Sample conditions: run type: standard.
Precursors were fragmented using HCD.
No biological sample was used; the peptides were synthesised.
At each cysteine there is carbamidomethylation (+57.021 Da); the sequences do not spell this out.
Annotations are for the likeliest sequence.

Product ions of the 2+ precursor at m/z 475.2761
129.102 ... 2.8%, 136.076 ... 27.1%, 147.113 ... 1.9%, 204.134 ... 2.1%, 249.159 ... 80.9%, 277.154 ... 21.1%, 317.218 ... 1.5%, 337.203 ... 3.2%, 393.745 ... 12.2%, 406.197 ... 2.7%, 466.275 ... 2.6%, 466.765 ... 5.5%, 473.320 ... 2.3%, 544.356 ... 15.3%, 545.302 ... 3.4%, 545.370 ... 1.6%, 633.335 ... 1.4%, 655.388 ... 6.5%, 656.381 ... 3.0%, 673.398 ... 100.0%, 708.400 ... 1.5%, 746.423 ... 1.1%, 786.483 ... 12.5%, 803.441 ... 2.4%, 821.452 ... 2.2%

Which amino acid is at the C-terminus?
Lysine, symbol K.

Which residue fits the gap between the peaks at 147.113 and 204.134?
The gap comes to 57.021. The residue that fits is glycine (G), residue mass 57.021.

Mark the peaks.
mz,ion
147.113,y1 +K
204.134,y2 +G
317.218,y3 +L
473.320,y4 +R
544.356,y5 +A
673.398,y6 +E
337.203,y6(2+)
786.483,y7 +I
393.745,y7(2+)
277.154,b2 +YI
406.197,b3 +E
633.335,b5 +AR
746.423,b6 +L
803.441,b7 +G
129.102,y1-H2O
655.388,y6-H2O
249.159,a2
466.275,p-H2O(2+)
466.765,p-NH3(2+)
136.076,Imm-Y

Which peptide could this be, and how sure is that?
{"YIEARLGK": 0.99}

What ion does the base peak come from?
m/z 673.398 is identified as y6, representing the last 6 residues (EARLGK), charge 1+.

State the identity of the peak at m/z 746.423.
Ion: b6. m/z: 746.423. Corresponds to the first 6 residues (YIEARL), charge 1+.

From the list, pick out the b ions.
b2, b3, b5, b6 and b7.